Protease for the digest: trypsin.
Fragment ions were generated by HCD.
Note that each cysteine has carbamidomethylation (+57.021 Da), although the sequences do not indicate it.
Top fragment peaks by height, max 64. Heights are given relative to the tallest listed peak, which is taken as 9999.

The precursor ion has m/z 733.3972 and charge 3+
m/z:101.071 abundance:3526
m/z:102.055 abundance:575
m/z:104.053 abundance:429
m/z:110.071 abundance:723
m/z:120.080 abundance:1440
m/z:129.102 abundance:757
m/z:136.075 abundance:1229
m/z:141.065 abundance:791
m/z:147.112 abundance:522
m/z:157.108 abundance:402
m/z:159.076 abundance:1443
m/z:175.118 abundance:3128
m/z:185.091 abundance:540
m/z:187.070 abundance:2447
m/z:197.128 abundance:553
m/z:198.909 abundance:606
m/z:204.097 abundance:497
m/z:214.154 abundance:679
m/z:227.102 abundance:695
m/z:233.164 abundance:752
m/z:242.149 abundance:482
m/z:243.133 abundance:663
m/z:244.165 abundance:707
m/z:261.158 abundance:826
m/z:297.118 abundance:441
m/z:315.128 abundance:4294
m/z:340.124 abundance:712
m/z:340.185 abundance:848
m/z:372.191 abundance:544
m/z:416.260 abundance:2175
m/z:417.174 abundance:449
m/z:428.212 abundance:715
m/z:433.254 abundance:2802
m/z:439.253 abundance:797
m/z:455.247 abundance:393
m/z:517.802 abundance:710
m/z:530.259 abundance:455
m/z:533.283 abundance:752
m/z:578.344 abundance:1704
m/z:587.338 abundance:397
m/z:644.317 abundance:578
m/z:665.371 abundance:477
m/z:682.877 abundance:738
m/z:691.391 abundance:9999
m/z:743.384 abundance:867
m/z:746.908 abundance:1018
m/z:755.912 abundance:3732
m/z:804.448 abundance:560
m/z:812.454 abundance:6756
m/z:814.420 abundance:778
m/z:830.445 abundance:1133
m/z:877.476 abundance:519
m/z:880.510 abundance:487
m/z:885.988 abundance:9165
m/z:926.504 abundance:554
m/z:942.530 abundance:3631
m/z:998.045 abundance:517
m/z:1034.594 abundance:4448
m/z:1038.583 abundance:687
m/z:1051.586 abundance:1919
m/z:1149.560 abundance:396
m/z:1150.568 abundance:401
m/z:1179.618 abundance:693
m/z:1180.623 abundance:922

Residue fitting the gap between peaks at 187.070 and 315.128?
For a gap of 128.058, the match is glutamine (Q), with residue mass 128.059.

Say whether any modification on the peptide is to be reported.
No.

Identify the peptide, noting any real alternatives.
{"GEQLFLEPELVIPHRQHR": 0.99}

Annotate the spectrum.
[(691.391, "y11(2+)"), (885.988, "y14(2+)"), (812.454, "y13(2+)"), (315.128, "b3"), (755.912, "y12(2+)"), (942.530, "y15(2+)"), (101.071, "immonium Q"), (175.118, "y1"), (187.070, "b2"), (578.344, "y9(2+)"), (159.076, "a2"), (120.080, "immonium F"), (830.445, "y6"), (746.908, "y12-18(2+)"), (340.185, "int(LEP)"), (261.158, "int(LF)"), (439.253, "int(PELV)"), (233.164, "int(LF-28)"), (682.877, "y11-17(2+)"), (110.071, "immonium H"), (428.212, "b4"), (227.102, "int(EP)"), (214.154, "int(QL-28)"), (243.133, "int(LE)"), (102.055, "immonium E"), (926.504, "y7-17"), (877.476, "y14-17(2+)"), (998.045, "y16-17(2+)"), (242.149, "int(QL)"), (297.118, "b3-18"), (157.108, "y1-18")]
Probably co-isolated: LYRPPPVLDALGR, 2+, precursor 733.93. Ions: y4 416.260, b3 433.254, y10 1034.594, b9 1051.586